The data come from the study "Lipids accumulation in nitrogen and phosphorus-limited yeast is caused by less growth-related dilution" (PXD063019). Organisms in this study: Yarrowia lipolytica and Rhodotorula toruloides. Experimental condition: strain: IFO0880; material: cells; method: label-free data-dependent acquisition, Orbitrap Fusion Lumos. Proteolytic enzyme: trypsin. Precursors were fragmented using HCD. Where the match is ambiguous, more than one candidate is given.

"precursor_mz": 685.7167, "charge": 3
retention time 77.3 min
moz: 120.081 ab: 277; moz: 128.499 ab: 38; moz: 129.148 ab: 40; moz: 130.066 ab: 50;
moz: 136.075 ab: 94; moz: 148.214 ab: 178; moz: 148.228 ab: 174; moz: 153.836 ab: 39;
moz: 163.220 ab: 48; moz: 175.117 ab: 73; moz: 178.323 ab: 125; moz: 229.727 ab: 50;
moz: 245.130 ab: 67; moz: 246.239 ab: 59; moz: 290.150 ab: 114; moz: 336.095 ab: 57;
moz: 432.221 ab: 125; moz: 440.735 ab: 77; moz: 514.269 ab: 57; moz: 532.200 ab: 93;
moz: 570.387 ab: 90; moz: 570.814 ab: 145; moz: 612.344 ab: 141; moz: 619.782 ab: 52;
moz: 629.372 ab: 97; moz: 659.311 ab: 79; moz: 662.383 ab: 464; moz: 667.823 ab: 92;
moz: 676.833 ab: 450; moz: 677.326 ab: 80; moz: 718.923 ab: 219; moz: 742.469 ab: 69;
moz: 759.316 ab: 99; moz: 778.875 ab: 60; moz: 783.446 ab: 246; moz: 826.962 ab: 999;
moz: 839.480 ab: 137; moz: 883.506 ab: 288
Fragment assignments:
175.117 y1 +R
662.383 y12^2
718.923 y13^2 +I
783.446 y14^2 +E
826.962 y15^2 +S
883.506 y16^2 +I
290.150 b3 +AAF
120.081 imm. F
136.075 imm. Y
Candidates, best first:
#1 AAFISEIPSVRPYLPPAAR: fairly confident, 90%
Theoretical neutral mass: 2054.1313 Da
Precursor error: -1.5 ppm
Intensity explained: 49%
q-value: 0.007
Neutral mass: 2054.128 Da